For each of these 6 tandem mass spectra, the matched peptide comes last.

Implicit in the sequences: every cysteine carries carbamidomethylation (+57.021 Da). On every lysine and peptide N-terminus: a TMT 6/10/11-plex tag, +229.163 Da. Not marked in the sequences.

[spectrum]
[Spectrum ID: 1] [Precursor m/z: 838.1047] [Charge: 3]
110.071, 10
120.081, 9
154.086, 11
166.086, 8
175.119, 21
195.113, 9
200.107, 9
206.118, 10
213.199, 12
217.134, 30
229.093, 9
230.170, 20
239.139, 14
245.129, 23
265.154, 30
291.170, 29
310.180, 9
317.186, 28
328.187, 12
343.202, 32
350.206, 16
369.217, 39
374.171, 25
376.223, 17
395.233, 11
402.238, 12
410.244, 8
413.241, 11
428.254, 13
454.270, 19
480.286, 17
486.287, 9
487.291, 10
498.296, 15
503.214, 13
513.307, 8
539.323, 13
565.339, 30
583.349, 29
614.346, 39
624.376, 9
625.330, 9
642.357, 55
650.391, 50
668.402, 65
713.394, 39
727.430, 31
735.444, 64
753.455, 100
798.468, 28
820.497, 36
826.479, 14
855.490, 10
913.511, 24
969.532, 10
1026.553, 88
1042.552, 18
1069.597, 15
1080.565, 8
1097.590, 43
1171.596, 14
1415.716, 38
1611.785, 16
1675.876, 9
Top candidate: QQQLAGNGAPFEESLAPLQER - 0.99
Monoisotopic mass: 2511.2921 Da
Backbone bonds with an ion: 15 of 20
Matched peaks: Imm-F at 120.081, y1 at 175.119, int. GNG at 229.093, tag ion at 230.170, int. PFE at 374.171, b2 at 486.287, int. PFEE at 503.214, b3 at 614.346, y5-NH3 at 625.330, y5 at 642.357, y6 at 713.394, b4 at 727.430, b5 at 798.468, y7 at 826.479, b6 at 855.490, y8 at 913.511, b7 at 969.532, b8 at 1026.553, y9 at 1042.552, a9 at 1069.597, b9-NH3 at 1080.565, b9 at 1097.590, y10 at 1171.596, y12 at 1415.716

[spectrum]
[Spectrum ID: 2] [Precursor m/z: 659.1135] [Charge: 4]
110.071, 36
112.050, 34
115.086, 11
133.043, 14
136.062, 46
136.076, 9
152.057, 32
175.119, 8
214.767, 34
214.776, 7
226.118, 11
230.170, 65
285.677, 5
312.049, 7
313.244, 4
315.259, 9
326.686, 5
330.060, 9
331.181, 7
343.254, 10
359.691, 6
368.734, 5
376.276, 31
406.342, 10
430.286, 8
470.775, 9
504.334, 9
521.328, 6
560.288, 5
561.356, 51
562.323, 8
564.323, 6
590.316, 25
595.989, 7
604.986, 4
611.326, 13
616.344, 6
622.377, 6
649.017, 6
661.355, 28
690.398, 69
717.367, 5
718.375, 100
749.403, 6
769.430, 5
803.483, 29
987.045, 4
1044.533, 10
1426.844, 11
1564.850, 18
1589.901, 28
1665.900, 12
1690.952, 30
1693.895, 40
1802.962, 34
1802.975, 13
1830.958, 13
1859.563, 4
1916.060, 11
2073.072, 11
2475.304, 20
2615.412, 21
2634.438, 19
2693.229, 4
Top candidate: ISCAGPQTYKEHLEGQK - 0.99
Monoisotopic mass: 2632.4252 Da
Backbone bonds with an ion: 15 of 16
Matched peaks: Imm-H at 110.071, Imm-C(cam) at 133.043, Imm-Y at 136.076, int. PQ at 226.118, tag ion at 230.170, a1 at 315.259, b1 at 343.254, y1 at 376.276, b2 at 430.286, y6++ at 470.775, y2 at 504.334, int. YK at 521.328, y3 at 561.356, a3 at 562.323, y10+++ at 564.323, b3 at 590.316, int. TYK at 622.377, b4 at 661.355, y4 at 690.398, b5 at 718.375, y5 at 803.483, y13++ at 987.045, b8 at 1044.533, y8 at 1426.844, b10 at 1564.850, y9 at 1589.901, a11 at 1665.900, y10 at 1690.952, b11 at 1693.895, a12 at 1802.962, b12 at 1830.958, y12 at 1916.060, b14 at 2073.072

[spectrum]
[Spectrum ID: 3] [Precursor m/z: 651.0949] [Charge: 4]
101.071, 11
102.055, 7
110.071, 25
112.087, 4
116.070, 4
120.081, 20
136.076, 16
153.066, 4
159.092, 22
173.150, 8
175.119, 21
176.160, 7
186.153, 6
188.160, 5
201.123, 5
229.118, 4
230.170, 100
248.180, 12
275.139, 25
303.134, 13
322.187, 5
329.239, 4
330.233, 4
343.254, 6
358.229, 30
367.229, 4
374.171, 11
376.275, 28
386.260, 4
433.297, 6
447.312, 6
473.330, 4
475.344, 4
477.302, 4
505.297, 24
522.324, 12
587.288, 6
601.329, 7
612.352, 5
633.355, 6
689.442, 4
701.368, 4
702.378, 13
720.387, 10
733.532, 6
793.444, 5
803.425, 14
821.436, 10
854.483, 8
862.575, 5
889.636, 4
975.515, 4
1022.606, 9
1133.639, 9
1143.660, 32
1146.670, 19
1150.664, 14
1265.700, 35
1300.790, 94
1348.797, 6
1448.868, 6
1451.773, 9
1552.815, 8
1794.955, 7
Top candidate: QFQSTVETWDQCEKK - 0.99
Monoisotopic mass: 2600.3513 Da
Backbone bonds with an ion: 13 of 14
Matched peaks: Imm-Q at 101.071, Imm-E at 102.055, Imm-F at 120.081, Imm-W at 159.092, tag ion at 230.170, a1 at 330.233, b1 at 358.229, y1 at 376.275, a2 at 477.302, b2 at 505.297, b3 at 633.355, b4-H2O at 702.378, b4 at 720.387, y2 at 733.532, a5 at 793.444, b5-H2O at 803.425, b5 at 821.436, y3 at 862.575, y4 at 1022.606, y5-NH3 at 1133.639, y5 at 1150.664, y6 at 1265.700, y7 at 1451.773, y8 at 1552.815

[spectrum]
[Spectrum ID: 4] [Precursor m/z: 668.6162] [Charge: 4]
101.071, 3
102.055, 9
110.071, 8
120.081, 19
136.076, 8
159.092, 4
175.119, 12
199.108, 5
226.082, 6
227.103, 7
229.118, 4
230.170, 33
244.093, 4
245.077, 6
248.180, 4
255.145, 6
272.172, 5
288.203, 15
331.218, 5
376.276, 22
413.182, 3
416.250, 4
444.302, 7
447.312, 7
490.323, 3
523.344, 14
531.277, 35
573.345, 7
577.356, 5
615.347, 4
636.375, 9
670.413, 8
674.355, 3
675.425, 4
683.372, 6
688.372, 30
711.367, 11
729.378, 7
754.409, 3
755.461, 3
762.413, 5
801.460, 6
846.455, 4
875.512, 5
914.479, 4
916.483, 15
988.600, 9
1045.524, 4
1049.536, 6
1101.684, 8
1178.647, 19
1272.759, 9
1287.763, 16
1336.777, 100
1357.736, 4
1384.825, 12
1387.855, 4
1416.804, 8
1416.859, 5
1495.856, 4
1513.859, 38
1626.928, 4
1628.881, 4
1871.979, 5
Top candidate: TIEDLDENQLKDEFFK - 0.99
Monoisotopic mass: 2670.4361 Da
Backbone bonds with an ion: 13 of 15
Matched peaks: Imm-Q at 101.071, Imm-E at 102.055, Imm-F at 120.081, tag ion at 230.170, b1 at 331.218, y1 at 376.276, b2 at 444.302, y2 at 523.344, b3 at 573.345, y6++ at 636.375, y3 at 670.413, b4 at 688.372, b5 at 801.460, y5 at 914.479, b6 at 916.483, b7 at 1045.524, y7 at 1384.825, y8-NH3 at 1495.856, y9 at 1626.928

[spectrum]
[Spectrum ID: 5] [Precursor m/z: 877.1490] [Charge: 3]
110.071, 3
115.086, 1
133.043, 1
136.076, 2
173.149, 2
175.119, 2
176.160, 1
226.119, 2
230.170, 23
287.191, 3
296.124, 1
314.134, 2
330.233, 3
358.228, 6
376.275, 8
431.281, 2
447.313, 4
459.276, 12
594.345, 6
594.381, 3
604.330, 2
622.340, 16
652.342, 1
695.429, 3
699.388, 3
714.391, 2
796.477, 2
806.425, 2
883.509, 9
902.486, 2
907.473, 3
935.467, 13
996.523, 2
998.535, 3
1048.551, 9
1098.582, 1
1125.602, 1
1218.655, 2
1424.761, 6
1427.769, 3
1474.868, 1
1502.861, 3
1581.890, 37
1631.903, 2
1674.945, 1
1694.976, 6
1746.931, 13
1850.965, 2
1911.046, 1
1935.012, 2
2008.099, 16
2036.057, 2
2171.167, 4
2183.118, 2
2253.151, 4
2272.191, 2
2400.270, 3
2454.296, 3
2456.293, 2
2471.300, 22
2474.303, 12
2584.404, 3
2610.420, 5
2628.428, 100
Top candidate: GATYPSEIPKEDSTTFAK - 0.99
Monoisotopic mass: 2628.4255 Da
Backbone bonds with an ion: 16 of 17
Matched peaks: Imm-Y at 136.076, tag ion at 230.170, b1 at 287.191, int. PSE-H2O at 296.124, int. PSE at 314.134, a2 at 330.233, b2 at 358.228, y1 at 376.275, a3 at 431.281, y2 at 447.313, b3 at 459.276, a4 at 594.345, y3 at 594.381, b4-H2O at 604.330, b4 at 622.340, y4 at 695.429, int. PKED at 699.388, y5 at 796.477, b6 at 806.425, y6 at 883.509, a7 at 907.473, b7 at 935.467, y7 at 998.535, b8 at 1048.551, a10 at 1474.868, b10 at 1502.861, y10 at 1581.890, b11 at 1631.903, y11 at 1694.976, b12 at 1746.931, y13 at 1911.046, b14 at 1935.012, y14 at 2008.099, b15 at 2036.057, y15 at 2171.167, b16 at 2183.118

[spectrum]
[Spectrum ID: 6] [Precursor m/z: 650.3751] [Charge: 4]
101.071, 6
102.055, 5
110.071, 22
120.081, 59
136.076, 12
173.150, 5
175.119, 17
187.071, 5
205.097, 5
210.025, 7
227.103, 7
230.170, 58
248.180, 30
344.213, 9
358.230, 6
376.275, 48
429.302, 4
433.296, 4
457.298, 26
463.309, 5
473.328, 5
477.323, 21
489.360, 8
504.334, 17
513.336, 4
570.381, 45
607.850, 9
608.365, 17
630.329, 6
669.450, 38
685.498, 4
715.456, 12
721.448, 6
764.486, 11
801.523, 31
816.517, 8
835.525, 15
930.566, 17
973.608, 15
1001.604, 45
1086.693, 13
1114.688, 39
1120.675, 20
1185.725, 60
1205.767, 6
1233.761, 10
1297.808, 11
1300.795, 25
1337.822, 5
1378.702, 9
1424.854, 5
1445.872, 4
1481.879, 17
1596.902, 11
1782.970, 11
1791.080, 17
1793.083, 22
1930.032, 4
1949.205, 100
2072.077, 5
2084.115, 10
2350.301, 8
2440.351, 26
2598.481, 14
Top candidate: NILVFGEDGSGKTTLMTK - 0.99
Monoisotopic mass: 2597.4707 Da
Backbone bonds with an ion: 13 of 17
Matched peaks: Imm-E at 102.055, Imm-F at 120.081, tag ion at 230.170, b1 at 344.213, y1 at 376.275, a2 at 429.302, b2 at 457.298, y2 at 477.323, b3 at 570.381, y3 at 608.365, b4 at 669.450, y4 at 721.448, b5 at 816.517, y8 at 1337.822, y9 at 1424.854, y10 at 1481.879, y11 at 1596.902, y13 at 1782.970, y14 at 1930.032, parent at 2598.481

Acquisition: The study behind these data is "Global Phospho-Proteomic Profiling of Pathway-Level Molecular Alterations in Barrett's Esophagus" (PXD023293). Sampled organism(s): Homo sapiens. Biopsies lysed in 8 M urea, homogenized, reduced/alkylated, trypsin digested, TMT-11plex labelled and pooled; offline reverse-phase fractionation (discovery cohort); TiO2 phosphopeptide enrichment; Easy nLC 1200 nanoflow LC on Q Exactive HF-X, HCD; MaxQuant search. The peptides result from digestion with trypsin. The experiment used Q Exactive HF-X as its mass spectrometer. The software merged each recognised isotope cluster into one peak at charge 1.